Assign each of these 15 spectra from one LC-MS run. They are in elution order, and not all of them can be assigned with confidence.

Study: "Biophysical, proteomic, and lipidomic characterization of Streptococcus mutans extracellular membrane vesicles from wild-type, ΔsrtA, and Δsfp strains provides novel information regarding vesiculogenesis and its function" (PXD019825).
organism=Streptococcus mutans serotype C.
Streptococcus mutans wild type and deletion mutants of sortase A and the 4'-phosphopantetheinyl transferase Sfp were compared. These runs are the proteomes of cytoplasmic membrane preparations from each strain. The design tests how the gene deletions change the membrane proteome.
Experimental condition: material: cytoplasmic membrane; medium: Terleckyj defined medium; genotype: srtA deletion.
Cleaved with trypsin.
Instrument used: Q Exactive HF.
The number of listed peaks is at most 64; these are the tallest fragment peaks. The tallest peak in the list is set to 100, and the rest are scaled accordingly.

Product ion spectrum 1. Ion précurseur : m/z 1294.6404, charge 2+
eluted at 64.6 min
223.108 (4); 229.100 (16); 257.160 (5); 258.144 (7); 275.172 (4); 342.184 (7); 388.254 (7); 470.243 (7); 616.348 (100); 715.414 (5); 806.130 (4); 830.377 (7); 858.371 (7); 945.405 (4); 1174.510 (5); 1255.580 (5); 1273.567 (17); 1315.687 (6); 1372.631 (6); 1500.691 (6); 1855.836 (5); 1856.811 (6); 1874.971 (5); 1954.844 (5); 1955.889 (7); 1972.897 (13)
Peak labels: {"y2 +QK": 275.172, "y3 +L": 388.254, "y5 +PM": 616.348, "y6 +V": 715.414, "y12": 1315.687, "b8": 858.371, "b9 +S": 945.405, "b11 +TQ": 1174.510, "b12 +V": 1273.567, "b13 +V": 1372.631, "b14 +Q": 1500.691, "b19": 1972.897, "y2-H2O": 257.160, "y2-NH3": 258.144, "b12-H2O": 1255.580, "b18-H2O": 1855.836, "b18-NH3": 1856.811, "b19-NH3": 1955.889, "a2": 223.108, "a8": 830.377, "internal PM": 229.100, "internal PML": 342.184, "internal PMLQ": 470.243}
Proposed peptides: {"SYNDIAGHSTQVVQGNTTVPMLQK": "fairly high, 90%"}
Chemical formula: C110H178N32O38S
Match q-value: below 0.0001

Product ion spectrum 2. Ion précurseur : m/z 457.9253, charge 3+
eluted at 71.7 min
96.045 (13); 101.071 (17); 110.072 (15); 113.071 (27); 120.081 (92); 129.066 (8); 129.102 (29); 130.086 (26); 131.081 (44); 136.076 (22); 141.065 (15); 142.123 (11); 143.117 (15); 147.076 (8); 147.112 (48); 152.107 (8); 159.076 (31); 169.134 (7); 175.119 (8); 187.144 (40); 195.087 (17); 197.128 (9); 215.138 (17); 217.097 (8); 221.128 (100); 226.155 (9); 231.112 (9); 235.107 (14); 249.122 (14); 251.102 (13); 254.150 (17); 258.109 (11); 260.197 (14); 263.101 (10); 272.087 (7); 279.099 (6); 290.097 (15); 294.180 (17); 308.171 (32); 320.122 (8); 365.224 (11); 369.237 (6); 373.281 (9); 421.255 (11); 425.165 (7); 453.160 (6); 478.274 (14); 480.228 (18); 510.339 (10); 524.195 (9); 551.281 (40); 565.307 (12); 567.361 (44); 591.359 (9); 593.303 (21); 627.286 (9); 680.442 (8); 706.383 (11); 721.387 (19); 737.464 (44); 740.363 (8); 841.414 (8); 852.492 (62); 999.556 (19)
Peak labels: none
Proposed peptides: unknown
A peptide near this m/z would explain some peaks: GTLTFNGIGHIIK/3 at m/z 457.60, with y1 147.112, b2 159.076, y2 260.197, y3 373.281, y4 510.339, y5 567.361, y6 680.442, y7 737.464

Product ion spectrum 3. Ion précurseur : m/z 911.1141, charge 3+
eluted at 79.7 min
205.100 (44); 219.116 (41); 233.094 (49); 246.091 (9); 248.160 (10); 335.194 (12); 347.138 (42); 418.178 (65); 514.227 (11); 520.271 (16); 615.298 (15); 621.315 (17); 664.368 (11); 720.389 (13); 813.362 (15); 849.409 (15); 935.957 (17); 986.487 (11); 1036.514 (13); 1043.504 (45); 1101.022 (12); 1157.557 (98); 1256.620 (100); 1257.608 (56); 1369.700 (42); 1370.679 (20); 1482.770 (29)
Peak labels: none
Proposed peptides: unassigned
A peptide near this m/z would explain some peaks: TMNALESIDSGELIVNGHEVTNASTK/3 at m/z 910.78, with b2 233.094, y2 248.160, y3 335.194, b3 347.138, b4 418.178, y5 520.271, y7 720.389, y9 986.487, y11 1157.557, y12 1256.620, y13 1369.700

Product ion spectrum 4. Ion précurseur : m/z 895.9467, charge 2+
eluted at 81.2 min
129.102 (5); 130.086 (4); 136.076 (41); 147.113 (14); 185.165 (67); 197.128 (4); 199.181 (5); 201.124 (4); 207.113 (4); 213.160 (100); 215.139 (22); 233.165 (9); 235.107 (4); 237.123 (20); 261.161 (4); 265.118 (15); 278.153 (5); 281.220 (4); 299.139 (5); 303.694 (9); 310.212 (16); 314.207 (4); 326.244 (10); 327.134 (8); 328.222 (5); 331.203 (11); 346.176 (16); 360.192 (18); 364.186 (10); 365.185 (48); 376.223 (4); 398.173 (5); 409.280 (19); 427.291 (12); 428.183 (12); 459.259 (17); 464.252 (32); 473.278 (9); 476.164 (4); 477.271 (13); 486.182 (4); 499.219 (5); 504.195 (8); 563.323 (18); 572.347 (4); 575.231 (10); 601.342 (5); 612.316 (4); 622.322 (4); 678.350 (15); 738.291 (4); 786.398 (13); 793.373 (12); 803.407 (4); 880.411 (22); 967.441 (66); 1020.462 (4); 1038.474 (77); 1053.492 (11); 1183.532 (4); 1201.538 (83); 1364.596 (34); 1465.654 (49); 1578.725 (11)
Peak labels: {"y1 +K": 147.113, "y2 +M": 278.153, "y3 +S": 365.185, "y4 +V": 464.252, "y5 +V": 563.323, "y6 +D": 678.350, "y7 +D": 793.373, "y8 +S": 880.411, "y9 +S": 967.441, "y10 +A": 1038.474, "y11 +Y": 1201.538, "y12 +Y": 1364.596, "y13 +T": 1465.654, "y14 +I": 1578.725, "b2 +VL": 213.160, "b3 +I": 326.244, "b4 +T": 427.291, "y1-H2O": 129.102, "y1-NH3": 130.086, "y10-H2O": 1020.462, "y11-H2O": 1183.532, "b4-H2O": 409.280, "b5-H2O": 572.347, "a2": 185.165, "internal IT-H2O": 197.128, "internal YA-CO": 207.113, "internal IT": 215.139, "internal YA": 235.107, "internal TY-CO": 237.123, "internal TY": 265.118, "internal YY-CO": 299.139, "internal LIT-H2O": 310.212, "internal YY": 327.134, "internal LIT": 328.222, "internal YYA": 398.173, "internal TYY": 428.183, "internal TYYA": 499.219, "imm Y": 136.076}
Proposed peptides: {"VLITYYASSDDVVSMK": "high, 99%"}
Chemical formula: C80H127N17O27S
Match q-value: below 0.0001

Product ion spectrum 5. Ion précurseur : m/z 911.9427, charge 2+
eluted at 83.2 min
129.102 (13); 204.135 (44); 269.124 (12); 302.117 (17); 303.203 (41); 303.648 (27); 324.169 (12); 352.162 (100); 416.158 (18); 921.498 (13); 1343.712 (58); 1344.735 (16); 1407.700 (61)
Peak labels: {"y2 +GK": 204.135, "y3 +V": 303.203, "y9": 921.498, "y13": 1407.700, "b4": 269.124, "b5 +M(+15.99)": 416.158, "y1-H2O": 129.102, "y13-CH4SO": 1343.712, "b5-CH4SO": 352.162, "internal PGM(+15.99)": 302.117}
Proposed peptides: {"GGPGM(+15.99)PEM(+15.99)LSLSSMIVGK": "fairly high, 90%"}
Chemical formula: C76H131N19O26S3
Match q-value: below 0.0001

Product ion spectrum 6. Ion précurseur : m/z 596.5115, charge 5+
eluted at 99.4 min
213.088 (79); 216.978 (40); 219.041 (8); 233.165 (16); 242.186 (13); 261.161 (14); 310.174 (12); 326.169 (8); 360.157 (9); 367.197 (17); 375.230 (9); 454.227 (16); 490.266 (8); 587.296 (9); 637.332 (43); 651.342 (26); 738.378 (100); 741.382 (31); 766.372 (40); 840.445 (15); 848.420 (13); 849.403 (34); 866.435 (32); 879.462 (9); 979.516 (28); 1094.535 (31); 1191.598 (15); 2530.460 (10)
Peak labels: {"y2 +YK": 310.174, "y3 +G": 367.197, "y6 +GNI": 651.342, "y7 +S": 738.378, "y8 +Q": 866.435, "y9 +L": 979.516, "y9 2+": 490.266, "y10 +D": 1094.535, "y11 +P": 1191.598, "b2 +IK": 242.186, "b7": 741.382, "b8 +V": 840.445, "y8-H2O": 848.420, "y8-NH3": 849.403, "y11-H2O 2+": 587.296, "b5-H2O 2+": 261.161, "internal PD": 213.088, "internal PDL": 326.169, "internal FPD": 360.157, "internal PDLQ": 454.227}
Proposed peptides: {"IKAPESDVAGQANVFIFPDLQSGNIGYK": "fairly high, 90%"}
Chemical formula: C135H208N34O42
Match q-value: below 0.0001

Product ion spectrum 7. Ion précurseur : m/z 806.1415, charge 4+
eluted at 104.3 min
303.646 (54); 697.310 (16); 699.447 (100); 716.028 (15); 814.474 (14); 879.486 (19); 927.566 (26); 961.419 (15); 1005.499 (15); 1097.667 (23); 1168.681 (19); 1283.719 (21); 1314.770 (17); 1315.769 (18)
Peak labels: {"y6": 699.447, "y7 +D": 814.474, "y8 +I": 927.566, "y10 +GI": 1097.667, "y12 +DA": 1283.719, "y16 2+": 879.486, "b11-NH3": 961.419}
Proposed peptides: {"NSSAGTGFNAANGEWVDM(+15.99)IDAGIIDPVKVTR": "low, 60%", "other": "low, 40%"}

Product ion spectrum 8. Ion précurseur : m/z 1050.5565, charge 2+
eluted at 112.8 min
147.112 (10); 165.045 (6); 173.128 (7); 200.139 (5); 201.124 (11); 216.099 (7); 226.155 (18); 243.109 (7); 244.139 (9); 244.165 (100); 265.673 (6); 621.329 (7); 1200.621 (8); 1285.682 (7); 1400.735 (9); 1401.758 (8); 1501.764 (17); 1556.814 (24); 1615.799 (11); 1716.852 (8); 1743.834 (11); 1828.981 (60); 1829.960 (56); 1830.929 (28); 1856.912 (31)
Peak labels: none
Proposed peptides: unidentified

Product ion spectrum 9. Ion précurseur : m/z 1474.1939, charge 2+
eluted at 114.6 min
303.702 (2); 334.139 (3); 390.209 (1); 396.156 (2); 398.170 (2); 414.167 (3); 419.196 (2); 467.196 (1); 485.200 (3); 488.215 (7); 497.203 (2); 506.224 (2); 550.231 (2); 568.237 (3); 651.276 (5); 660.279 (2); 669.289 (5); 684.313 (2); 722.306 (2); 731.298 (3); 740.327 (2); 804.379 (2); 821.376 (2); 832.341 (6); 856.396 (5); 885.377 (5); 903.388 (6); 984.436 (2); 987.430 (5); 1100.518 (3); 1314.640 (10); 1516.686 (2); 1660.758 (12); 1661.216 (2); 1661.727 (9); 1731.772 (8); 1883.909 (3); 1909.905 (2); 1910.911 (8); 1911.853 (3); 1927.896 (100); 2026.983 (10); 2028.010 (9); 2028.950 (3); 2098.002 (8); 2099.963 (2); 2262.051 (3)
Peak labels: {"y3 +TNR": 390.209, "y5 +YM": 684.313, "y7 +TA": 856.396, "y8 +M": 987.430, "y9 +L": 1100.518, "y11 +TL": 1314.640, "y13 +SD": 1516.686, "y15 +GS": 1660.758, "y16 +A": 1731.772, "y18 +PV": 1927.896, "y19 +V": 2026.983, "y20 +A": 2098.002, "y18-H2O": 1909.905, "y18-NH3": 1910.911, "b4-H2O": 419.196, "b5-H2O": 506.224, "b6-H2O": 669.289, "b7-H2O": 832.341, "b8-H2O": 903.388, "internal YMT": 396.156, "internal YYA": 398.170, "internal YSY": 414.167, "internal MTAY": 467.196, "internal SYYA": 485.200}
Proposed peptides: {"TATYSYYAVPVAGSSDTLLMTAYMTNR": "fairly high, 90%"}
Chemical formula: C130H199N31O43S2
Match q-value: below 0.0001

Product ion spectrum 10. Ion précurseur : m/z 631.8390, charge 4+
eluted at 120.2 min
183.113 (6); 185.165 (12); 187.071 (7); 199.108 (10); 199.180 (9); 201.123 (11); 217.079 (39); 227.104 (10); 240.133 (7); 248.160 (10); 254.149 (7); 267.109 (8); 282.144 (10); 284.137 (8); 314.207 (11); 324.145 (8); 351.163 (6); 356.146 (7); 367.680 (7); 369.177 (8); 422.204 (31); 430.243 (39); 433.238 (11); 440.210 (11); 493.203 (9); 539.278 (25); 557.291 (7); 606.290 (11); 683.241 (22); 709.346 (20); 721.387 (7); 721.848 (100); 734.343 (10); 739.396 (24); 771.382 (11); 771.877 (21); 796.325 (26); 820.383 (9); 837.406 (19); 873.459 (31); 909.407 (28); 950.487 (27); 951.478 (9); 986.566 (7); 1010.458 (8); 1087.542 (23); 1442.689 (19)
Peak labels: {"y2 +TK": 248.160, "y4 +GQ": 433.238, "y6 +FE": 709.346, "y7 +Q": 837.406, "y8 +L": 950.487, "y9 +H": 1087.542, "y12 +PEE": 1442.689, "y12 2+": 721.848, "y13 2+ +V": 771.382, "b2 +EG": 187.071, "b6": 557.291, "y7-NH3": 820.383, "b3-H2O": 282.144, "b4-H2O": 369.177, "b5-H2O": 440.210, "b6-H2O": 539.278, "b8-H2O": 739.396, "internal LS-H2O": 183.113, "internal PE-CO": 199.108, "internal LS": 201.123, "internal PE": 227.104, "internal EH": 267.109, "internal LSI": 314.207, "internal PEE": 356.146, "internal PEEH": 493.203, "internal PEEHL": 606.290, "internal PEEHLQ": 734.343}
Proposed peptides: {"EGLSAVLSILVPEEHLQFEGQTK": "fairly high, 90%"}
Chemical formula: C113H182N28O37
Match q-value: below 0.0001

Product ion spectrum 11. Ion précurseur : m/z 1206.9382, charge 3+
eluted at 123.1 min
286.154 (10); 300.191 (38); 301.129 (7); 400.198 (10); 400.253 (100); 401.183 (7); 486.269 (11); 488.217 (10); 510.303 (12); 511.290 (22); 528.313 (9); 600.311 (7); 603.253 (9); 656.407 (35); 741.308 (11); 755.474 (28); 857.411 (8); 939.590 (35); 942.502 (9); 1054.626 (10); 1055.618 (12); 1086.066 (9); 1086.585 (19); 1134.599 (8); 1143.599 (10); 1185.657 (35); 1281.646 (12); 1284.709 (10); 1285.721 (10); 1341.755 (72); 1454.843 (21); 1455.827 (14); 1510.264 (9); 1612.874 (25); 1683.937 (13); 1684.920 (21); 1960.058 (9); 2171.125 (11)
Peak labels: none
Proposed peptides: no peptide assigned
A peptide near this m/z would explain some peaks: TVVWNGPM(+15.99)GVFENPDFQAGTIGVMDAIVKQPGVK/3 at m/z 1206.61, with b3 300.191, y4 400.253, b4 486.269, y5 528.313, b5 600.311, y6 656.407, y7 755.474, y10 1054.626, y13 1341.755, y14 1454.843, y17 1683.937

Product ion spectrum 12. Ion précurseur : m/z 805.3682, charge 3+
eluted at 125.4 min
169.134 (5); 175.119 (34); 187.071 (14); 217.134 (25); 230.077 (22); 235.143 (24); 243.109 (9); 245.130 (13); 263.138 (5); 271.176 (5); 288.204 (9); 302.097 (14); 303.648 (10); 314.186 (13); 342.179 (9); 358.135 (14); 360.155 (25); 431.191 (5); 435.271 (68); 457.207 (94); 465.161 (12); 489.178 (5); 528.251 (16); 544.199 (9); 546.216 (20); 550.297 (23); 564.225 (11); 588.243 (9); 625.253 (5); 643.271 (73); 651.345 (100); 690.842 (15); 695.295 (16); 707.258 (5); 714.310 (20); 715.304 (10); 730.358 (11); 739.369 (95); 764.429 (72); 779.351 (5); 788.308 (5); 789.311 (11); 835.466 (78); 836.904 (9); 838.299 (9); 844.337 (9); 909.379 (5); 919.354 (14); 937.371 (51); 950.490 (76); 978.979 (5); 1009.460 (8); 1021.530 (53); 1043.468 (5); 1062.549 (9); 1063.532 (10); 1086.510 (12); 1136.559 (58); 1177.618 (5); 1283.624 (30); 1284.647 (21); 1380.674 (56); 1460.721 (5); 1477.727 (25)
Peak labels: {"y1 +R": 175.119, "y2 +I": 288.204, "y3 +F": 435.271, "y4 +D": 550.297, "y5 +T": 651.345, "y6 +L": 764.429, "y7 +A": 835.466, "y8 +D": 950.490, "y9 +A": 1021.530, "y10 +D": 1136.559, "y11 +F": 1283.624, "y12 +P": 1380.674, "y12 2+": 690.842, "y13 +P": 1477.727, "y13 2+": 739.369, "b2 +VY": 263.138, "b5 +GED": 564.225, "b9": 937.371, "y2-NH3": 271.176, "y13-H2O 2+": 730.358, "b2-H2O": 245.130, "b4-H2O": 431.191, "b5-H2O": 546.216, "b8-NH3": 789.311, "b9-H2O": 919.354, "a2": 235.143, "a9": 909.379, "internal GE": 187.071, "internal DGG": 230.077, "internal GGQ": 243.109, "internal GED": 302.097, "internal PPF": 342.179, "internal DGGQ": 358.135, "internal PFD": 360.155, "internal PPFD": 457.207, "internal YGED": 465.161, "internal PPFDAD": 643.271}
Proposed peptides: {"VYGEDGGQMPPFDADALTDFIR": "high, 99%"}
Chemical formula: C107H156N26O36S
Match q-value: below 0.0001

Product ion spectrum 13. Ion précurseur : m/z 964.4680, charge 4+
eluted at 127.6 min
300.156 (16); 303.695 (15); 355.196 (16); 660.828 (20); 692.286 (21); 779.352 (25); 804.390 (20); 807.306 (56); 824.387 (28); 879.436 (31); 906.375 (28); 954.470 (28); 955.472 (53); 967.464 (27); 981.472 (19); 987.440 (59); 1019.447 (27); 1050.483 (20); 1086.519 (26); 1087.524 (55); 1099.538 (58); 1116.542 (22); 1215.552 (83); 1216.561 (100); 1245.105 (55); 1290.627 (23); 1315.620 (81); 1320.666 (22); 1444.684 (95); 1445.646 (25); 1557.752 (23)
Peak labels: none
Proposed peptides: no reliable match

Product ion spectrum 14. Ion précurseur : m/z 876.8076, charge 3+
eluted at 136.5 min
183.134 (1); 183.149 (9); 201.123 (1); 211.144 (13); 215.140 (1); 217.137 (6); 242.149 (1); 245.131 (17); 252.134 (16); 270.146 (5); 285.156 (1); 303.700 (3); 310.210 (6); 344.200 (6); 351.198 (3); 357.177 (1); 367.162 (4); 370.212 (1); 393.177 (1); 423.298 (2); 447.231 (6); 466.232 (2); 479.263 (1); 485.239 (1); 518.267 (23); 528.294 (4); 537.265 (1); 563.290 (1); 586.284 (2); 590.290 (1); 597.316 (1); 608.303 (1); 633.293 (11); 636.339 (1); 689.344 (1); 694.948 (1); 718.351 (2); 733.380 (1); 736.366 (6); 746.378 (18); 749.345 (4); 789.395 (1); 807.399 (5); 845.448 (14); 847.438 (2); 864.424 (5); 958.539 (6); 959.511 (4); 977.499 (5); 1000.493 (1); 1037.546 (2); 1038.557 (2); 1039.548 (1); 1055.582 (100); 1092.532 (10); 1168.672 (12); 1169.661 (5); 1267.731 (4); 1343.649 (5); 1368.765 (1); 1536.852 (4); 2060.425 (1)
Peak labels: {"y4": 447.231, "y5 +A": 518.267, "y6 +D": 633.293, "y7 +I": 746.378, "y8 +V": 845.448, "y9 +L": 958.539, "y10 +P": 1055.582, "y10 2+": 528.294, "y11 +L": 1168.672, "y12 +V": 1267.731, "y13 +T": 1368.765, "y15 +PA": 1536.852, "b2 +LM": 245.131, "b3 +V": 344.200, "b5 +YT": 608.303, "b7 +GA": 736.366, "b8 +A": 807.399, "b9 +G": 864.424, "b10 +I": 977.499, "b11 +D": 1092.532, "y10-NH3": 1038.557, "b5-H2O": 590.290, "b7-H2O": 718.351, "b8-H2O": 789.395, "b10-H2O": 959.511, "b14-H2O": 1343.649, "a2": 217.137, "internal LP-CO": 183.149, "internal TV": 201.123, "internal LP": 211.144, "internal AGI": 242.149, "internal PAT-H2O": 252.134, "internal PAT": 270.146, "internal VLP": 310.210, "internal AGID": 357.177, "internal YTGA": 393.177, "internal VLPL": 423.298}
Proposed peptides: {"LMVYTGAAGIDPATVLPLVIDAGTNR": "high, 99%"}
Chemical formula: C117H194N30O36S
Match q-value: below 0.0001

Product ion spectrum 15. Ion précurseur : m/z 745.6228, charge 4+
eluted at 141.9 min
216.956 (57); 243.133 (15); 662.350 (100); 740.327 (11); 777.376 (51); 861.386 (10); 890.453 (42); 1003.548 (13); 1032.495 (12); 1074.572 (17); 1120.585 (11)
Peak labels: {"y6": 662.350, "y7 +D": 777.376, "y8 +L": 890.453, "y9 +L": 1003.548, "y10 +A": 1074.572, "b14 2+": 740.327, "b16 2+ +LE": 861.386, "internal EL": 243.133}
Proposed peptides: {"MGSTAVDMIKNDSELELAALLDPFAAEK": "fairly high, 90%"}
Chemical formula: C129H211N31O45S2
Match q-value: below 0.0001